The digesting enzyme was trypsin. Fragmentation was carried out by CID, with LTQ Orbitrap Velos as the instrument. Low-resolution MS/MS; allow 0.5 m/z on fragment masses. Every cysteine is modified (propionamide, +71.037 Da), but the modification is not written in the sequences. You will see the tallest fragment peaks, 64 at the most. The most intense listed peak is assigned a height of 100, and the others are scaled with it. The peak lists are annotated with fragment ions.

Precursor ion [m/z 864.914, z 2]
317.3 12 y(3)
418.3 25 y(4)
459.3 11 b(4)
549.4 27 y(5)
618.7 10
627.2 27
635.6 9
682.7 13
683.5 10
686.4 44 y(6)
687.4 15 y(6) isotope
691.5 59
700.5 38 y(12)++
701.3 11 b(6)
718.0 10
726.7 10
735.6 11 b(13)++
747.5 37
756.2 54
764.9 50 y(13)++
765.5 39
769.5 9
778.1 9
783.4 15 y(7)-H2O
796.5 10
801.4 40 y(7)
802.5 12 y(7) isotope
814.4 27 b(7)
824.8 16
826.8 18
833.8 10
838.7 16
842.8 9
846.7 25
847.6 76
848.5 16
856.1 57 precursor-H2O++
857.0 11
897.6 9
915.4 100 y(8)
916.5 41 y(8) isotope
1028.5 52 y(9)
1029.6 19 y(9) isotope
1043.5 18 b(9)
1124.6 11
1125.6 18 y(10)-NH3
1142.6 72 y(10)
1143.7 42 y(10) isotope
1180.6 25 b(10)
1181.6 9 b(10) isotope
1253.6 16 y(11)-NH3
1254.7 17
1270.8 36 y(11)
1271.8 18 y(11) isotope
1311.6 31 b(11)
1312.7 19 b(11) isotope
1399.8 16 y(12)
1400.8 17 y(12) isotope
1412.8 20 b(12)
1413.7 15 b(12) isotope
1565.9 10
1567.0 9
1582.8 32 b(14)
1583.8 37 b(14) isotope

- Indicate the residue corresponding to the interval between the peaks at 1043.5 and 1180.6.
  The peaks are 137.1 apart, matching histidine (H) with residue mass 137.1.

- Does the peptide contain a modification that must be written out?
  No modification to report.

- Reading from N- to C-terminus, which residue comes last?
  Lysine [K].

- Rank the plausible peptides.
  SLEEQNLNDHMTGIK
Reliability: 99%
Alternatives: nothing close

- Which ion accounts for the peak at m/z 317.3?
  Peak m/z 317.3 -> y(3): the last 3 residues (GIK), charge 1+.